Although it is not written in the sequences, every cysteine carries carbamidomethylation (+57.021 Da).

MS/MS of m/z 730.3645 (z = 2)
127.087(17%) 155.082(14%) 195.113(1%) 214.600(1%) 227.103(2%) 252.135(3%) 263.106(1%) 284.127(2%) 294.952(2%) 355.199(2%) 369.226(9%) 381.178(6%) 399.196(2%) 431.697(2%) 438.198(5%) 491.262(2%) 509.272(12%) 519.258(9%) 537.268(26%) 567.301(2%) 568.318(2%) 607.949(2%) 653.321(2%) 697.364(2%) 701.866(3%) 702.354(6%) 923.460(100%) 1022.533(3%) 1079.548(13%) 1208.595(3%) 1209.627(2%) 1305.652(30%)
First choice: GPPEGVPEEAQPPR
Assignment confidence: 99%
Chemical formula: C63H98N18O22; Precursor error: +2.8 ppm; Intensity explained: 91%; Backbone bonds with an ion: 8 of 13; Organism: Homo sapiens; Residues the ladder does not order: G1-P2, P7-E8, A10-Q11, P12-R14
Peak labels:
| m/z | ion |
|---|---|
| 127.087 | a2 |
| 155.082 | b2 |
| 195.113 | int PP |
| 227.103 | int PE |
| 252.135 | b3 |
| 284.127 | int PEG |
| 369.226 | y3 |
| 381.178 | b4 |
| 438.198 | b5 |
| 509.272 | a6 |
| 519.258 | b6-H2O |
| 537.268 | b6 |
| 568.318 | y5 |
| 653.321 | y12++ |
| 697.364 | y6 |
| 923.460 | y8 |
| 1022.533 | y9 |
| 1079.548 | y10 |
| 1208.595 | y11 |
| 1305.652 | y12 |

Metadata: Sample organism: Homo sapiens. Spectra were acquired by HCD fragmentation.